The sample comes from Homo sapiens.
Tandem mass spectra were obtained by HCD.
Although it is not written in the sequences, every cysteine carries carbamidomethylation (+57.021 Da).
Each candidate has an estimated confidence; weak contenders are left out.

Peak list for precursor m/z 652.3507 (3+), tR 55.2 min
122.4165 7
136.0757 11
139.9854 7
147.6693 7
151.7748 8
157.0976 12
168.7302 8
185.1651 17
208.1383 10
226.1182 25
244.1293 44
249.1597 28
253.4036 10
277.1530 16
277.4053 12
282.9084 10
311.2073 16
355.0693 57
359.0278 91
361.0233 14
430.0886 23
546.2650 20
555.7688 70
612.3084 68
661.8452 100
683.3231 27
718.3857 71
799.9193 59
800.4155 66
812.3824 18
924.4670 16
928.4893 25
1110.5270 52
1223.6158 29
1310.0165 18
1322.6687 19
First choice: VGSLYIVLGELQHQQDR
How sure: secure, 99%
Also possible: none close
Modified residues: none
Formula: C86H139N25O27
Calculated mass: 1954.0272 Da
Mass error: +1.6 ppm
Explained intensity: 68%
Bond coverage: 11 of 16
Source protein: CST complex subunit TEN1 (TEN1, Q86WV5)
Residues the ladder does not order: G9-E10, L11-Q12, Q14-R17
Assignments:
122.4165 7 none
136.0757 11 immonium Y
139.9854 7 none
147.6693 7 none
151.7748 8 none
157.0976 12 b2
168.7302 8 none
185.1651 17 none
208.1383 10 none
226.1182 25 b3-H2O
244.1293 44 b3
249.1597 28 internal-LY-CO
253.4036 10 none
277.1530 16 internal-LY
277.4053 12 none
282.9084 10 none
311.2073 16 none
355.0693 57 none
359.0278 91 none
361.0233 14 none
430.0886 23 none
546.2650 20 y4
555.7688 70 y9(2+)
612.3084 68 y10(2+)
661.8452 100 y11(2+)
683.3231 27 y5
718.3857 71 y12(2+)
799.9193 59 y13(2+)
800.4155 66 y13(2+) iso1
812.3824 18 none
924.4670 16 y7
928.4893 25 y16(2+)
1110.5270 52 y9
1223.6158 29 y10
1310.0165 18 none
1322.6687 19 none